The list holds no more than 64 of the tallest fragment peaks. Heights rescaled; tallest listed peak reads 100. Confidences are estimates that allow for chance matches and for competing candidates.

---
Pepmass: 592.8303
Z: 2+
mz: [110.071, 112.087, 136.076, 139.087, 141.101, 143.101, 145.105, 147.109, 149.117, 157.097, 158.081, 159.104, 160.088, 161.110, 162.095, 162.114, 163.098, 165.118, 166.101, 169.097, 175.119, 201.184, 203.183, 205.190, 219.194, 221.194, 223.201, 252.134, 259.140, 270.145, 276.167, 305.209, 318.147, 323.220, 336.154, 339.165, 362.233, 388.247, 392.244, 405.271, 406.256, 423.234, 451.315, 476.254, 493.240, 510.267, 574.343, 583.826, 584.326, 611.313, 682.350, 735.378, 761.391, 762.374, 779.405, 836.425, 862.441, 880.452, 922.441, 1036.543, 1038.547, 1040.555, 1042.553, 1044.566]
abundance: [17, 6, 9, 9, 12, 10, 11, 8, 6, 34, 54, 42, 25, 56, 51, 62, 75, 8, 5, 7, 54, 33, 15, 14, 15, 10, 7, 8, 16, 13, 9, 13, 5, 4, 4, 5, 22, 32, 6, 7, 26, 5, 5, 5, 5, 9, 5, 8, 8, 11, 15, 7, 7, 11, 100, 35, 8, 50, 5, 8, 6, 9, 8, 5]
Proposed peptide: (itraq8)-TPATSFTR, almost certain
Elemental formula: C45[13C]7H85N14[15N]O16 | Explained intensity: 28% | Bonds covered: 7 of 7 | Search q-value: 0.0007 | Protein: Cell division control protein 73 C-terminal domain-containing protein (PTTT1_LOCUS8496, A0A8J9S3T6) | Position in protein: 329-336 | Organism: Phaeodactylum tricornutum | Measured neutral mass: 1183.646 Da | Residues the ladder does not order: none
Fragment ions: 112.087 [imm. R-NH3]; 175.119 [y1]; 252.134 [internal PAT-H2O]; 259.140 [y2-NH3]; 270.145 [internal PAT]; 276.167 [y2]; 336.154 [internal TSF]; 406.256 [b1]; 423.234 [y3]; 493.240 [y4-NH3]; 510.267 [y4]; 574.343 [b3]; 583.826 [parent-H2O 2+]; 584.326 [parent-NH3 2+]; 611.313 [y5]; 682.350 [y6]; 761.391 [y7-H2O]; 762.374 [y7-NH3]; 779.405 [y7]

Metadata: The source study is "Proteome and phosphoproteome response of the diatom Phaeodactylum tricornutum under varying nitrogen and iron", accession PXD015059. Taxon: Phaeodactylum tricornutum. Trypsin digestion, iTRAQ 8-plex labelling, fractionation, IMAC phosphopeptide enrichment for phospho runs, LC-MS/MS on LTQ Orbitrap Velos or Velos Pro. The sample: material: cells. For digestion, trypsin was used. Acquisition instrument: LTQ Orbitrap Velos.